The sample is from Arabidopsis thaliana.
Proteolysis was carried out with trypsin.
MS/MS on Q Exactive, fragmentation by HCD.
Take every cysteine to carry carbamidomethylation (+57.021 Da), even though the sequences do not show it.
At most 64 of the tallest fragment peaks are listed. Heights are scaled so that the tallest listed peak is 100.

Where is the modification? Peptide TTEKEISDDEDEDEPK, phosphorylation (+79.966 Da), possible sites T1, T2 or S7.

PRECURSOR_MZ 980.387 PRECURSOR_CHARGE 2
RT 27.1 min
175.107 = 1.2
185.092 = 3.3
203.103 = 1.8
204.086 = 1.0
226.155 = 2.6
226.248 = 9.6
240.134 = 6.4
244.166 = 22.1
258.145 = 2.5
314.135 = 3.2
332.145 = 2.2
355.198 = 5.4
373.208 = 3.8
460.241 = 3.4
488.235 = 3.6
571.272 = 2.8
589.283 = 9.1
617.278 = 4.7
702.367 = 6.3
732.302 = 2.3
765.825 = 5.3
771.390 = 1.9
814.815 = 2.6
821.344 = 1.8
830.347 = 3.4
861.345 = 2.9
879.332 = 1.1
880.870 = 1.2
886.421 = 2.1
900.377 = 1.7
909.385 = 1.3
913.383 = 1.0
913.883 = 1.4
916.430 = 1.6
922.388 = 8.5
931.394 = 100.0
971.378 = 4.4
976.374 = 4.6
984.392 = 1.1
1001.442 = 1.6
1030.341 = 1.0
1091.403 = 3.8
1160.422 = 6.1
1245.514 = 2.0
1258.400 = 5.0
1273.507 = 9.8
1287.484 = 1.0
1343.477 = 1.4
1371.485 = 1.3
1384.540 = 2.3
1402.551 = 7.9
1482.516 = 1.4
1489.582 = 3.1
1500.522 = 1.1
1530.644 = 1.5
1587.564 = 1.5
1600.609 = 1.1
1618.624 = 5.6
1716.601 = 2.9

Position of the modification: S7. Written out: TTEKEIS[+79.9663]DDEDEDEPK. The ions b5 at 589.283, b6 at 702.367 and y10 at 1258.400 fit S7 and not T2. For b5 at 589.283, b6 at 702.367 and y10 at 1258.400, S7 gives a match and placement on T1 gives none.

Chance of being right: 0.99
Explained peaks:
* 244.166 = y2
* 373.208 = y3
* 488.235 = y4
* 617.278 = y5
* 732.302 = y6
* 861.345 = y7
* 976.374 = y8
* 1091.403 = y9
* 1258.400 = y10
* 1371.485 = y11
* 1500.522 = y12
* 814.815 = y13²⁺
* 879.332 = y14²⁺
* 203.103 = b2
* 332.145 = b3
* 460.241 = b4
* 589.283 = b5
* 702.367 = b6
* 984.392 = b8
* 1343.477 = b11
* 1587.564 = b13
* 1716.601 = b14
* 226.155 = y2-H2O
* 355.198 = y3-H2O
* 1160.422 = y10-H3PO4
* 1273.507 = y11-H3PO4
* 1402.551 = y12-H3PO4
* 1482.516 = y12-H2O
* 1530.644 = y13-H3PO4
* 765.825 = y13-H3PO4²⁺
* 830.347 = y14-H3PO4²⁺
* 880.870 = y15-H3PO4²⁺
* 185.092 = b2-H2O
* 314.135 = b3-H2O
* 571.272 = b5-H2O
* 771.390 = b7-H3PO4
* 886.421 = b8-H3PO4
* 1001.442 = b9-H3PO4
* 1245.514 = b11-H3PO4
* 1489.582 = b13-H3PO4
* 1618.624 = b14-H3PO4
* 175.107 = a2
* 931.394 = prec-H3PO4²⁺
* 971.378 = prec-H2O²⁺
* 240.134 = EK-H2O internal
* 258.145 = EK internal